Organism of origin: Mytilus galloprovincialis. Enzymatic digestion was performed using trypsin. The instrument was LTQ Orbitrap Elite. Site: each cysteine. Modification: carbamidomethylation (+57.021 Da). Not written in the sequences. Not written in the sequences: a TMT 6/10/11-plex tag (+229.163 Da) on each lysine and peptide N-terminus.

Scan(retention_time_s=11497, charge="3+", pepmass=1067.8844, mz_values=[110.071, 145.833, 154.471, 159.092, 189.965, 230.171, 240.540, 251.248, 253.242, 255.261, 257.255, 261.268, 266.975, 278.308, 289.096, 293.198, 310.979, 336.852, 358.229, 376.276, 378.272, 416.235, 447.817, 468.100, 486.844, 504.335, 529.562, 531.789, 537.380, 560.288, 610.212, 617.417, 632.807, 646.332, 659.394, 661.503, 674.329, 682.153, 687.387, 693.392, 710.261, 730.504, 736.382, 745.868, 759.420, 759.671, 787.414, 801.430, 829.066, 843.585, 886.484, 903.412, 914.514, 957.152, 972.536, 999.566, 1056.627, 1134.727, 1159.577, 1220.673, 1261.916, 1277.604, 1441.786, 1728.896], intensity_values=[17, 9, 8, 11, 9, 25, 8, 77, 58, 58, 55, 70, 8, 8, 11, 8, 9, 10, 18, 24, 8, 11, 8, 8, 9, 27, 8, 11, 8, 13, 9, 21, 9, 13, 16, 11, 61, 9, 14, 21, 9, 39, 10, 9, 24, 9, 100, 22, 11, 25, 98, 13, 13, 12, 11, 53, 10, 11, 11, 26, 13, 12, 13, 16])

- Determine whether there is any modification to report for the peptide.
  No, none.

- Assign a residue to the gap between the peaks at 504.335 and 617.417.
  Taking the difference yields 113.082, in agreement with leucine or isoleucine (L/I), residue mass 113.084.

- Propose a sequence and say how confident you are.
  DAGSNLVICQWGFDDEANHLLLQK (99%)

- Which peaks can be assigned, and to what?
  b(6) 787.414 | b(7) 886.484 | b(5) 674.329 | b(8) 999.566 | y(4) 730.504 | y(2) 504.335 | y(5) 843.585 | cleaved tag 230.171 | a(6) 759.420 | y(1) 376.276 | y(3) 617.417 | immonium H 110.071 | y(13) 1728.896 | a(5) 646.332 | b(4) 560.288 | immonium W 159.092 | b(2) 416.235

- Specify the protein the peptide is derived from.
  T-complex protein 1 subunit epsilon (MGAL_10B076912, A0A8B6BGH3), residues 294 to 317.

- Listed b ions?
  b2, b4, b5, b6, b7 and b8.

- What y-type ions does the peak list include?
  y1, y2, y3, y4, y5 and y13.

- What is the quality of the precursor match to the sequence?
  Theoretical m/z 1067.8850; mass error -0.5 ppm.